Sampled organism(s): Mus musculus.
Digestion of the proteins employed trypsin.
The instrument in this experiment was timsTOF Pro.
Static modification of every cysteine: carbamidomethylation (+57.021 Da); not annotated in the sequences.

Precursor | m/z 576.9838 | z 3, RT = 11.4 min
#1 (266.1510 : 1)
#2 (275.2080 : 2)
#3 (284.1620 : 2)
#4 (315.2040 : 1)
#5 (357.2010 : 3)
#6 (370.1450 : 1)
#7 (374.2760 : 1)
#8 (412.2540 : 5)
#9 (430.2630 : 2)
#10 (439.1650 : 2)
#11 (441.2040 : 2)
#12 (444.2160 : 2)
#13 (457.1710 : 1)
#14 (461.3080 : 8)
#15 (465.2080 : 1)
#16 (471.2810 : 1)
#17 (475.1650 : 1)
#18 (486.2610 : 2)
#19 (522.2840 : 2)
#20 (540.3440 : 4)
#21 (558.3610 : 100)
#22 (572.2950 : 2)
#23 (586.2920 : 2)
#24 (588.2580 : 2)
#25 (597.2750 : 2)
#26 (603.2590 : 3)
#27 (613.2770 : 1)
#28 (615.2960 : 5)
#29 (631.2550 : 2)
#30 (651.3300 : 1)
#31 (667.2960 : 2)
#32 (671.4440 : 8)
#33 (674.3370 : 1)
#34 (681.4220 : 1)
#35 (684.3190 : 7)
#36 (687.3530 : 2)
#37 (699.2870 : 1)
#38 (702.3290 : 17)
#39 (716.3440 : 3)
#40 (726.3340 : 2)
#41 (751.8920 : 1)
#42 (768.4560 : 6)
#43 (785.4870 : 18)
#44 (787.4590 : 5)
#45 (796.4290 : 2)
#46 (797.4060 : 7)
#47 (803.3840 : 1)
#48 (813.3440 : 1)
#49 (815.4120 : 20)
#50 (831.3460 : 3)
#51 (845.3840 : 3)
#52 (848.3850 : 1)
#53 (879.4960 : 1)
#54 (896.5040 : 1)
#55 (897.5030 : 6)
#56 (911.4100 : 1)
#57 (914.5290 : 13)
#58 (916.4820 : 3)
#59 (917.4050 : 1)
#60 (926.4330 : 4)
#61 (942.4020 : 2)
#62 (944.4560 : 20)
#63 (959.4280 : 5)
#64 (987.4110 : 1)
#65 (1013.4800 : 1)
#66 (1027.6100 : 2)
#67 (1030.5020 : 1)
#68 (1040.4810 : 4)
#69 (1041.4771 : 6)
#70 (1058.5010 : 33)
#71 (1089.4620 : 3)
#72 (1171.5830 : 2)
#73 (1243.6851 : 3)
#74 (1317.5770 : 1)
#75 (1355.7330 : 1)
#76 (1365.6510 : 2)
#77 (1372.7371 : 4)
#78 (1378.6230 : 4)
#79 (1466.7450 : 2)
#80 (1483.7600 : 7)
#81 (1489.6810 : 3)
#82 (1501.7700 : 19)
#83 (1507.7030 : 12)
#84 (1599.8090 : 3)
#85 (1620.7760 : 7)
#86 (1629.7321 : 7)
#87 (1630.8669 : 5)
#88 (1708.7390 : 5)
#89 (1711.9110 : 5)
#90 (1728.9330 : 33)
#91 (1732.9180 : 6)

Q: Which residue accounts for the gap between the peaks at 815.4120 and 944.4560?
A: The interval measures 129.0440 and matches glutamate (E), residue mass 129.0426.

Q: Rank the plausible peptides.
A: {"VKEEESLENIPSVKK": "almost certain, 99%"}

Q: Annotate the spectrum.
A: 266.15 internal PSV-18, 275.21 y2, 284.16 internal PSV, 315.20 internal SVK, 374.28 y3, 412.25 internal PSVK, 461.31 y4, 475.17 internal EEES, 486.26 b4, 540.34 y5-18, 558.36 y5, 586.29 b10^2+, 615.30 b5, 671.44 y6, 674.34 a6, 684.32 b6-18, 702.33 b6, 768.46 y7-17, 785.49 y7, 797.41 b7-18, 815.41 b7, 897.50 y8-17, 914.53 y8, 944.46 b8, 1027.61 y9, 1030.50 a9, 1040.48 b9-18, 1041.48 b9-17, 1058.50 b9, 1171.58 b10, 1243.69 y11, 1372.74 y12, 1483.76 y13-18, 1501.77 y13, 1728.93 p

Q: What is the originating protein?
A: Rab3 GTPase-activating protein catalytic subunit (Rab3gap1, Q80UJ7), residues 792 to 806.

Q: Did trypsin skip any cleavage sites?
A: Yes, 2: after K2 and K14.

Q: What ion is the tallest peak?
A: Ion: y5. m/z: 558.3610. Corresponds to the last 5 residues (PSVKK), charge 1+.